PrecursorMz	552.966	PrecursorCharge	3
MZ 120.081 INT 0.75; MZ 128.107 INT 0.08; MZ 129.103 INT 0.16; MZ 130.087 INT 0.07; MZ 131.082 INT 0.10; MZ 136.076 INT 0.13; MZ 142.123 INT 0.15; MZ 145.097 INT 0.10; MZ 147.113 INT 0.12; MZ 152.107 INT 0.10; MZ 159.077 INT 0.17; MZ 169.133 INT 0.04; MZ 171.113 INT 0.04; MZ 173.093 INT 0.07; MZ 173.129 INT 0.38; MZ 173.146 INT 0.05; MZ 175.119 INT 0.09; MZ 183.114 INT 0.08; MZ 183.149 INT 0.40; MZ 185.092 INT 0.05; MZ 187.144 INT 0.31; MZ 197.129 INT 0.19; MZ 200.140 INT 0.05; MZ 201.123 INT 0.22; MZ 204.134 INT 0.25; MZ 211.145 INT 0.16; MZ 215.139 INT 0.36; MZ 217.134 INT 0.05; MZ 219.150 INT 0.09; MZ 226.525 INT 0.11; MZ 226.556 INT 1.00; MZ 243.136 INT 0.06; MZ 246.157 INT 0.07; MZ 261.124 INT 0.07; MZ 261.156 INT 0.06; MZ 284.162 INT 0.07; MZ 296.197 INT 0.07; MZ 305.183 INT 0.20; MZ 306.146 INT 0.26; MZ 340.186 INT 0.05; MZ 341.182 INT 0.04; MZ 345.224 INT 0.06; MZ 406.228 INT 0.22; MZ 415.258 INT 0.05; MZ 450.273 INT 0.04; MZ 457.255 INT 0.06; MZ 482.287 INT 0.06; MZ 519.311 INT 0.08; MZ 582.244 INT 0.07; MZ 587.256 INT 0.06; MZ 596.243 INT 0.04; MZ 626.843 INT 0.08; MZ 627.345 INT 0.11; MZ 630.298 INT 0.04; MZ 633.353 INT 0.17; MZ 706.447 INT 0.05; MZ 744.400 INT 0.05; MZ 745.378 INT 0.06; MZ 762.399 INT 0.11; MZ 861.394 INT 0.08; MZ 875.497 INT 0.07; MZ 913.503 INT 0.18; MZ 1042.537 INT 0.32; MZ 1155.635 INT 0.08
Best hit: SAFVPIEGFNLHVAR [moderate] / SAFVPLEGFNLHVAR [very weak]
Measured neutral mass: 1655.876 Da
Peak assignments (best match):
MZ 120.081 INT 0.75 imm F; MZ 128.107 INT 0.08 ?; MZ 129.103 INT 0.16 ?; MZ 130.087 INT 0.07 ?; MZ 131.082 INT 0.10 a2; MZ 136.076 INT 0.13 ?; MZ 142.123 INT 0.15 ?; MZ 145.097 INT 0.10 ?; MZ 147.113 INT 0.12 ?; MZ 152.107 INT 0.10 ?; MZ 159.077 INT 0.17 b2; MZ 169.133 INT 0.04 ?; MZ 171.113 INT 0.04 ?; MZ 173.093 INT 0.07 ?; MZ 173.129 INT 0.38 ?; MZ 173.146 INT 0.05 ?; MZ 175.119 INT 0.09 y1; MZ 183.114 INT 0.08 ?; MZ 183.149 INT 0.40 ?; MZ 185.092 INT 0.05 ?; MZ 187.144 INT 0.31 ?; MZ 197.129 INT 0.19 ?; MZ 200.140 INT 0.05 ?; MZ 201.123 INT 0.22 ?; MZ 204.134 INT 0.25 ?; MZ 211.145 INT 0.16 ?; MZ 215.139 INT 0.36 ?; MZ 217.134 INT 0.05 ?; MZ 219.150 INT 0.09 ?; MZ 226.525 INT 0.11 ?; MZ 226.556 INT 1.00 ?; MZ 243.136 INT 0.06 ?; MZ 246.157 INT 0.07 y2; MZ 261.124 INT 0.07 ?; MZ 261.156 INT 0.06 ?; MZ 284.162 INT 0.07 ?; MZ 296.197 INT 0.07 ?; MZ 305.183 INT 0.20 ?; MZ 306.146 INT 0.26 b3; MZ 340.186 INT 0.05 internal PIE; MZ 341.182 INT 0.04 ?; MZ 345.224 INT 0.06 y3; MZ 406.228 INT 0.22 ?; MZ 415.258 INT 0.05 ?; MZ 450.273 INT 0.04 ?; MZ 457.255 INT 0.06 y8(2+); MZ 482.287 INT 0.06 y4; MZ 519.311 INT 0.08 ?; MZ 582.244 INT 0.07 ?; MZ 587.256 INT 0.06 ?; MZ 596.243 INT 0.04 ?; MZ 626.843 INT 0.08 y11(2+); MZ 627.345 INT 0.11 y11(2+) iso1; MZ 630.298 INT 0.04 ?; MZ 633.353 INT 0.17 ?; MZ 706.447 INT 0.05 ?; MZ 744.400 INT 0.05 b7; MZ 745.378 INT 0.06 ?; MZ 762.399 INT 0.11 ?; MZ 861.394 INT 0.08 ?; MZ 875.497 INT 0.07 ?; MZ 913.503 INT 0.18 y8; MZ 1042.537 INT 0.32 y9; MZ 1155.635 INT 0.08 y10

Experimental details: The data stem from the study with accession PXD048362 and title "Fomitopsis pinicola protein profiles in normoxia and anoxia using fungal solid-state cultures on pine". Sample: Fomitopsis pinicola. Cleaved with trypsin. Instrument of acquisition: Orbitrap Exploris 480.